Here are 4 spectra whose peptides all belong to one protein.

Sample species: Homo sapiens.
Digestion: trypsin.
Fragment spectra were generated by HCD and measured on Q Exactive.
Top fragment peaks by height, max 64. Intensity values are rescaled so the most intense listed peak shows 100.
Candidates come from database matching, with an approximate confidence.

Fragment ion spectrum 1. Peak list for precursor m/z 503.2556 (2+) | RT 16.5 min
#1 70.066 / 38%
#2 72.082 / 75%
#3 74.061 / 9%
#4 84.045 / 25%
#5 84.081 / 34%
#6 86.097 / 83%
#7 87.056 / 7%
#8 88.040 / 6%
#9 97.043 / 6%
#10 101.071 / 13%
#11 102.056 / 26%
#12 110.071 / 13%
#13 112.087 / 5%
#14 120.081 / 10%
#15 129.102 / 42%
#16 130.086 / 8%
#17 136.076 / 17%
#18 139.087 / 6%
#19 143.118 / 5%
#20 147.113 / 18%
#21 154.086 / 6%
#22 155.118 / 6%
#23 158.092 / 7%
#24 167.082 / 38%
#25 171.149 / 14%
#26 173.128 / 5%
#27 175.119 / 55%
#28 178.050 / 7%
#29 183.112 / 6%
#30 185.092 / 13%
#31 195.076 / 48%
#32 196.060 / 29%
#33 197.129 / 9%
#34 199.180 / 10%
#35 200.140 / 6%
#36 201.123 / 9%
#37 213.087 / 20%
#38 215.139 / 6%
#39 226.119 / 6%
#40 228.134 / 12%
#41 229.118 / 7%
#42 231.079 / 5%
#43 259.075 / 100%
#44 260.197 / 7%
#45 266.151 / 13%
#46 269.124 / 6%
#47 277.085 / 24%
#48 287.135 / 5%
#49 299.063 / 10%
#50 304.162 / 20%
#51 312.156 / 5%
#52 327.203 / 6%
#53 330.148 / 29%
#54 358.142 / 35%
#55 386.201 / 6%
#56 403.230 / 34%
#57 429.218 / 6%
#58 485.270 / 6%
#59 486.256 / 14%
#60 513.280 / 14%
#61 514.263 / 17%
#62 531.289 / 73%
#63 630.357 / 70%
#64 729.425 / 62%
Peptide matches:
1. EM[+15.9949]VVQVER (confident)
Peak identities: 175.12 = y1 +R; 304.16 = y2 +E; 403.23 = y3 +V; 531.29 = y4 +Q; 266.15 = y4++; 630.36 = y5 +V; 729.43 = y6 +V; 277.09 = b2 +EM[+15.9949]; 158.09 = y1-NH3; 287.14 = y2-NH3; 386.20 = y3-NH3; 513.28 = y4-H2O; 514.26 = y4-NH3; 213.09 = b2-CH4SO; 259.08 = b2-H2O; 312.16 = b3-CH4SO; 358.14 = b3-H2O; 102.06 = a1; 200.14 = internal VQ-CO; 201.12 = internal VE-CO; 228.13 = internal VQ; 229.12 = internal VE; 327.20 = internal VVQ; 72.08 = imm(V); 84.05 = imm(E-H2O); 101.07 = imm(Q); 112.09 = imm(R-NH3)

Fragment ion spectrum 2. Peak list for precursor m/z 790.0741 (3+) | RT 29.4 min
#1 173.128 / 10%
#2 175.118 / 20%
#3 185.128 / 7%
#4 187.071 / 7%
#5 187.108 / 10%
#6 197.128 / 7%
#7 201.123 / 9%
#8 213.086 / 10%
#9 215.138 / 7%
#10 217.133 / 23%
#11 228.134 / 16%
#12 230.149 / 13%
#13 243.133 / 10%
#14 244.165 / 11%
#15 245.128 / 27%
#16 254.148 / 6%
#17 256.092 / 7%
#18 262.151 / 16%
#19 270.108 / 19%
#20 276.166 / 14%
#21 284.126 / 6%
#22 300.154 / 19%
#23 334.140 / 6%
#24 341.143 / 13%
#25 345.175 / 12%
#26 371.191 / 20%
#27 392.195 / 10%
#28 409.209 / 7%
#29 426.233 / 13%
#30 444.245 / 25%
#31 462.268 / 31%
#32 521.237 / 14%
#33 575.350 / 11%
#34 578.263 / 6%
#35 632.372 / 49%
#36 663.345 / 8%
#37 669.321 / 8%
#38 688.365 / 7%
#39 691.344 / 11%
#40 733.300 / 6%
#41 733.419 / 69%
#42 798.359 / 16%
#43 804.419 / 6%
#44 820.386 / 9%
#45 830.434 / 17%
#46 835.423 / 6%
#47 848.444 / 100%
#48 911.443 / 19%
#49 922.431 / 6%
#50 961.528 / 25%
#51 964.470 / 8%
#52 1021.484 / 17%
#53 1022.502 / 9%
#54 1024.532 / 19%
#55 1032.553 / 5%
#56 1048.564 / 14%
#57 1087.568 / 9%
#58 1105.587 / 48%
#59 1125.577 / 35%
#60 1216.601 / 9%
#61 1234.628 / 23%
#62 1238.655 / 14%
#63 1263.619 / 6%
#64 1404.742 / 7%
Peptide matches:
1. TKDVPFFEGLEGSIDTGITVSR (confident)
Peak identities: 175.12 = y1 +R; 262.15 = y2 +S; 462.27 = y4 +TV; 575.35 = y5 +I; 632.37 = y6 +G; 733.42 = y7 +T; 848.44 = y8 +D; 961.53 = y9 +I; 1048.56 = y10 +S; 1105.59 = y11 +G; 1234.63 = y12 +E; 1404.74 = y14 +GL; 230.15 = b2 +TK; 345.18 = b3 +D; 444.25 = b4 +V; 688.37 = b6 +PF; 835.42 = b7 +F; 964.47 = b8 +E; 1021.48 = b9 +G; 1263.62 = b11 +LE; 245.13 = y2-NH3; 830.43 = y8-H2O; 1087.57 = y11-H2O; 1216.60 = y12-H2O; 1125.58 = y21-NH3++; 426.23 = b4-H2O; 409.21 = b7-H2O++; 173.13 = internal SI-CO; 187.07 = internal EG; 187.11 = internal VS; 197.13 = internal VP; 201.12 = internal SI; 215.14 = internal IT; 243.13 = internal LE; 300.15 = internal EGL; 334.14 = internal FEG; 392.20 = internal PFF; 521.24 = internal PFFE; 578.26 = internal PFFEG; 691.34 = internal PFFEGL

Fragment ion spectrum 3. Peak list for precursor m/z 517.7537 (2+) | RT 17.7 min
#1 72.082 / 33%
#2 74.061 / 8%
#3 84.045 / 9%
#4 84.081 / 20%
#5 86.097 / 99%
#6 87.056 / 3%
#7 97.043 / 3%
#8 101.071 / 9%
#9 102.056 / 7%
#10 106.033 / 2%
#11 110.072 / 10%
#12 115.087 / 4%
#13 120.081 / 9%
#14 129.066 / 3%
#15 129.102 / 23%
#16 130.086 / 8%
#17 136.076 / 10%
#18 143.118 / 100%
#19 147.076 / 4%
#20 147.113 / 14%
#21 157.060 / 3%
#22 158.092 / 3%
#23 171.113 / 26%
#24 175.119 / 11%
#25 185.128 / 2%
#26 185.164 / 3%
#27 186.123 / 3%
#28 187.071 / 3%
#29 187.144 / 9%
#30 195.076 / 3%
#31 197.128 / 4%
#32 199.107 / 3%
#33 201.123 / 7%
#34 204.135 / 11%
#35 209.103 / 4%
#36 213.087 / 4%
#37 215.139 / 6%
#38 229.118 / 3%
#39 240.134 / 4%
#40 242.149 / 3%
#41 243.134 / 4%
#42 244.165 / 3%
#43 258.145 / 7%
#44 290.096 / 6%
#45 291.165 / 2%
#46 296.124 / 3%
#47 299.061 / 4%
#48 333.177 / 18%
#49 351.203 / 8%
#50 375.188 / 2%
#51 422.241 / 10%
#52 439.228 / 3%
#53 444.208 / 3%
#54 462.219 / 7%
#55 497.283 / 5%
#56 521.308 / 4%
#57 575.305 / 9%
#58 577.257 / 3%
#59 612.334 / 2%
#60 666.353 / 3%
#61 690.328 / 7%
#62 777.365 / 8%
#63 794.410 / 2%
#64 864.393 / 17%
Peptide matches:
1. GLSSDLEGEK (confident)
Peak identities: 147.11 = y1 +K; 333.18 = y3 +GE; 462.22 = y4 +E; 575.31 = y5 +L; 690.33 = y6 +D; 777.37 = y7 +S; 864.39 = y8 +S; 171.11 = b2 +GL; 258.15 = b3 +S; 129.10 = y1-H2O; 130.09 = y1-NH3; 444.21 = y4-H2O; 240.13 = b3-H2O; 143.12 = a2; 187.07 = internal EG; 201.12 = internal LS; 215.14 = internal LE-CO; 229.12 = internal DL; 243.13 = internal LE; 290.10 = internal SSD; 84.05 = imm(E-H2O); 84.08 = imm(K-NH3); 86.10 = imm(L/I); 102.06 = imm(E)

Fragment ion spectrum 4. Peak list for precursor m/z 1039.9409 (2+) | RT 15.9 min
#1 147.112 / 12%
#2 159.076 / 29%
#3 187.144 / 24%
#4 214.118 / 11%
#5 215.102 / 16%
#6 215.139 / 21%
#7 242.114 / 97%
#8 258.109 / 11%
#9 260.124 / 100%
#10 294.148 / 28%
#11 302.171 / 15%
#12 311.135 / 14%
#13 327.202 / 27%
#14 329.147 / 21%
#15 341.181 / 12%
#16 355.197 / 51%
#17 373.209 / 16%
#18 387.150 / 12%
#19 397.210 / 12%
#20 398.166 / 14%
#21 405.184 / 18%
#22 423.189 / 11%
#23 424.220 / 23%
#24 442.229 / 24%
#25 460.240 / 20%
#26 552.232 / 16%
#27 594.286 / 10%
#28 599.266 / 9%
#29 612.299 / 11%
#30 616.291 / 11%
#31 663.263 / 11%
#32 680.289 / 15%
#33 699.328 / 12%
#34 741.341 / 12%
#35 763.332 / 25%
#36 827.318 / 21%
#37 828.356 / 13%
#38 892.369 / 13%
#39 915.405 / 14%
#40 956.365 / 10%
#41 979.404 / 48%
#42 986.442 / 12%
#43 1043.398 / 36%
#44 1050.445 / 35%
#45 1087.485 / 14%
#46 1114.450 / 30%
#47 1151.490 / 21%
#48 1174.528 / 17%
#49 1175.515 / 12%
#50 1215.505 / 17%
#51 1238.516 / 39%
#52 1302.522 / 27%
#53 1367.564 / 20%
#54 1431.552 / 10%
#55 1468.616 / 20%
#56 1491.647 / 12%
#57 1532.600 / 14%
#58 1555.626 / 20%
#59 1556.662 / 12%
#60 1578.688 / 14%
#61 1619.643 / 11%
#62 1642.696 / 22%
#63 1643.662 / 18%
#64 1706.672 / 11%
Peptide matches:
1. SATLSSTESTASEM[+15.9949]QEEM[+15.9949]K (confident)
Peak identities: 147.11 = y1 +K; 294.15 = y2 +M[+15.9949]; 423.19 = y3 +E; 552.23 = y4 +E; 680.29 = y5 +Q; 827.32 = y6 +M[+15.9949]; 956.37 = y7 +E; 1043.40 = y8 +S; 1114.45 = y9 +A; 1302.52 = y11 +ST; 1431.55 = y12 +E; 1532.60 = y13 +T; 1619.64 = y14 +S; 1706.67 = y15 +S; 159.08 = b2 +SA; 260.12 = b3 +T; 373.21 = b4 +L; 460.24 = b5 +S; 405.18 = y3-H2O; 616.29 = y5-CH4SO; 663.26 = y5-NH3; 763.33 = y6-CH4SO; 892.37 = y7-CH4SO; 979.40 = y8-CH4SO; 1050.45 = y9-CH4SO; 1151.49 = y10-CH4SO; 1238.52 = y11-CH4SO; 1367.56 = y12-CH4SO; 1468.62 = y13-CH4SO; 242.11 = b3-H2O; 355.20 = b4-H2O; 442.23 = b5-H2O; 187.14 = internal TL-CO; 215.14 = internal TL; 258.11 = internal QE; 302.17 = internal TLS; 387.15 = internal QEE

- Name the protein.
  A-kinase anchor protein 12 (AKAP12, Q02952).